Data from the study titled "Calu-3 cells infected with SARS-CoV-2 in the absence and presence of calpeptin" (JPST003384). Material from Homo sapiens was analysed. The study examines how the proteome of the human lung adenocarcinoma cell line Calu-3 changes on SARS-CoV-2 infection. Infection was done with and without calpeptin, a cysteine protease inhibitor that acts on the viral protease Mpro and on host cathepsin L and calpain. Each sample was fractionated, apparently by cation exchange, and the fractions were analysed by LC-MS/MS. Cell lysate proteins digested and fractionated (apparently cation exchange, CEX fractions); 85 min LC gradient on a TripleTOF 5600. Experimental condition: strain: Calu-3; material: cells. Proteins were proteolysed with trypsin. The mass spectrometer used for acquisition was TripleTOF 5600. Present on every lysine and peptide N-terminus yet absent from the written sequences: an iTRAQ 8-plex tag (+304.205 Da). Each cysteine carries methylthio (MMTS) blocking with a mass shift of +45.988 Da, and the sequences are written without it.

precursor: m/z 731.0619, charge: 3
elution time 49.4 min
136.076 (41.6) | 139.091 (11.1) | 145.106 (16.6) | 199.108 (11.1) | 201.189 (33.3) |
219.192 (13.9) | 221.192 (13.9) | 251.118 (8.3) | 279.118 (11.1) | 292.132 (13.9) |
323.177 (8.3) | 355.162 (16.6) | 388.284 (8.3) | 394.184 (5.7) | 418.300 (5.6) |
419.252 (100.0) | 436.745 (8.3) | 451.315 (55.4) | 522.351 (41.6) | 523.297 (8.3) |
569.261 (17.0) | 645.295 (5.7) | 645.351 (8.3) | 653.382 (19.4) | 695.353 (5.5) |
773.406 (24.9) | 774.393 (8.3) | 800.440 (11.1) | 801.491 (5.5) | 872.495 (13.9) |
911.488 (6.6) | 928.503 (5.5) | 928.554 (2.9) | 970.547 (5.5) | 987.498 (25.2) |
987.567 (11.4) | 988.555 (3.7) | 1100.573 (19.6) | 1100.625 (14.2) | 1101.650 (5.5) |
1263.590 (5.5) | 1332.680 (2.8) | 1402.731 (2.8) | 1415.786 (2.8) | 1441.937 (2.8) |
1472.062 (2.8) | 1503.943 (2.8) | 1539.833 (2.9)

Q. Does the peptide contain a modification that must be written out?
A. Negative.

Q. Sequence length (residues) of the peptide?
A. Residues: 13.

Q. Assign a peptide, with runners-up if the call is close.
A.
- NPEQVDLYQFMAK | 0.99

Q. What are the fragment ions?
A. 136.076: imm(Y); 355.162: internal PEQ; 419.252: b1; 451.315: y1; 522.351: y2; 645.351: b3; 773.406: b4; 911.488: y5-NH3; 987.498: b6; 1100.573: b7

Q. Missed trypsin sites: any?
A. No.

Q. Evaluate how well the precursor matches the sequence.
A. m/z calculated: 731.0608. Resulting error: +1.6 ppm.

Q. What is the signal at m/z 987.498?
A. m/z 987.498 is b6: the first 6 residues (NPEQVD), charge 1+.